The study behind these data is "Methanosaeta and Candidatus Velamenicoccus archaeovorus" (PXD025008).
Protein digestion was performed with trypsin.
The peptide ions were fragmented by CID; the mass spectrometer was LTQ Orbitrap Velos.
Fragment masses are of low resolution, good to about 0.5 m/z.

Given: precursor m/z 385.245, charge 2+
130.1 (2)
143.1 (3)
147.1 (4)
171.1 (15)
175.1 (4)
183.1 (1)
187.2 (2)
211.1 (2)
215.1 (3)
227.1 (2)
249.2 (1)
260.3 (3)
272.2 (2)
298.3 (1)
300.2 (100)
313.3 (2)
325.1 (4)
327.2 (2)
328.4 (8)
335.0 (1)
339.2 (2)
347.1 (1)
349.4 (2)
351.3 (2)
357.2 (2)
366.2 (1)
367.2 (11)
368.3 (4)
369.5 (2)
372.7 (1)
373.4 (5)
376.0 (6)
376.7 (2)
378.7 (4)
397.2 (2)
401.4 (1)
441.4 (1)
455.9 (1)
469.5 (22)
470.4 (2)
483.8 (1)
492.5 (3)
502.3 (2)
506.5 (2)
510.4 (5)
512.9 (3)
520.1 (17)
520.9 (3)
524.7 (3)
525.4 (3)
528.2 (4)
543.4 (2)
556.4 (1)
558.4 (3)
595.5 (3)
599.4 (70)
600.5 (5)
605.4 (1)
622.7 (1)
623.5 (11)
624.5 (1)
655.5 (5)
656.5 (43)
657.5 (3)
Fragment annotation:
147.1,y1
171.1,b2
260.3,y2
300.2,y5^2
373.4,y3
397.2,b4
492.5,b5-H2O
510.4,b5
595.5,a6
599.4,y5
600.5,y5 M+1
623.5,b6
624.5,b6 M+1
656.5,y6
657.5,y6 M+1
Best candidate: LGPELIK
How sure: 0.99
Other candidates: -
Theoretical neutral mass: 768.4745 Da
Bond coverage: 5 of 6
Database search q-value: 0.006
Residues the ladder does not order: P3-E4